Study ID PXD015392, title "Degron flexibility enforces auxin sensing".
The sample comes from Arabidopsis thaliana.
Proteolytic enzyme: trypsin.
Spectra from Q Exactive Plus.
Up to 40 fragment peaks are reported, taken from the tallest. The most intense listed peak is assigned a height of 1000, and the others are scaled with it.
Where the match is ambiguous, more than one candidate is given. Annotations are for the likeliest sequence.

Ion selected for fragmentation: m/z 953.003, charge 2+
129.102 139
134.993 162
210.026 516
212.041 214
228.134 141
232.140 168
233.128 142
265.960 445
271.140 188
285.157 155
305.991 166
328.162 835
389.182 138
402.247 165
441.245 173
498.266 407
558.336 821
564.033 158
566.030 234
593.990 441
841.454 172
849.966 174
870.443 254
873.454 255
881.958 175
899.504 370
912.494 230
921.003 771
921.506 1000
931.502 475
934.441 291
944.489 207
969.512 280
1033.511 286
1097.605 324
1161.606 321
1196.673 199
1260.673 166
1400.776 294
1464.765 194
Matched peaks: 228.134 is internal GLG, 232.140 is y2, 271.140 is b2, 328.162 is b3, 402.247 is y4, 441.245 is b4, 498.266 is b5, 558.336 is y6, 870.443 is y9-64, 873.454 is y17-17^2, 921.003 is precursor-64^2, 921.506 is precursor-64^2 isotope, 934.441 is y9, 944.489 is precursor-17^2, 969.512 is y10-64, 1033.511 is y10, 1097.605 is y11-64, 1161.606 is y11, 1196.673 is y12-64, 1260.673 is y12, 1464.765 is y14
Likeliest peptide: (carb)-VQGLGFVKVNM(ox)DGVGIGR
Confidence: 90%
Not ruled out: -
Modifications: carbamylation on the N-terminus and oxidation on M11 | Molecular formula: C82H137N25O25S | Bonds covered: 11 of 17 | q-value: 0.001 | Order not fixed by the main ion series: V1-Q2, N10-D12, G13-V14, G15-I16, G17-R18